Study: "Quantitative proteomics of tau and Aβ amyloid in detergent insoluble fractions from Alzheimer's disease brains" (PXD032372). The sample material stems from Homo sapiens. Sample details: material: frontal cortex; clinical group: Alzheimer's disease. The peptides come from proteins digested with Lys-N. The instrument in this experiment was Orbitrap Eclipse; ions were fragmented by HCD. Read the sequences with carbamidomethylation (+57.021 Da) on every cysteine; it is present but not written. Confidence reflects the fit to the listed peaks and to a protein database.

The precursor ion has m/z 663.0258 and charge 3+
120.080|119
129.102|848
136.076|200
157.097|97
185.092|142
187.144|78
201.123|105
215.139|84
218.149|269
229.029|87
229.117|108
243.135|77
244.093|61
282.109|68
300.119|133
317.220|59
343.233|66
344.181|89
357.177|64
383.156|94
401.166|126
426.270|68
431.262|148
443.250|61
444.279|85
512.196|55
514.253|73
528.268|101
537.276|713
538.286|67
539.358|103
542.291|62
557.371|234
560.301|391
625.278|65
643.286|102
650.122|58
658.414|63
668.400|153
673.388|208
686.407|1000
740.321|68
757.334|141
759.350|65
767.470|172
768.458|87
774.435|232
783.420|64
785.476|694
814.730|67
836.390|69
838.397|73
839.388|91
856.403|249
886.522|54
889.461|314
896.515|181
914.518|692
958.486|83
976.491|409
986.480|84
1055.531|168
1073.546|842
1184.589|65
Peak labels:
218.149,y2
317.220,y3
431.262,y4
560.301,y5
673.388,y6
774.435,y7
889.461,y8
976.491,y9
1073.546,y10
537.276,y10(2+)
343.233,b3
444.279,b4
557.371,b5
686.407,b6
785.476,b7
914.518,b8
201.123,y2-NH3
542.291,y5-H2O
958.486,y9-H2O
1055.531,y10-H2O
528.268,y10-H2O(2+)
426.270,b4-H2O
539.358,b5-H2O
668.400,b6-H2O
767.470,b7-H2O
896.515,b8-H2O
658.414,a6
886.522,a8
157.097,int. PS-CO
185.092,int. PS
187.144,int. TI-CO
215.139,int. TI
229.117,int. EV
243.135,int. LE
244.093,int. EN
282.109,int. PSD-H2O
300.119,int. PSD
344.181,int. TLE
357.177,int. IEN
401.166,int. PSDT
443.250,int. TLEV
514.253,int. PSDTI
Suggested sequence: KTITLEVEPSDTIENVKA
Assignment confidence: confident
Modifications: none
Molecular formula: C86H147N21O32
Error: +1.7 ppm
Explained intensity: 76%
Bonds covered: 14 of 17
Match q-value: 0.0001
Measured neutral mass: 1986.056 Da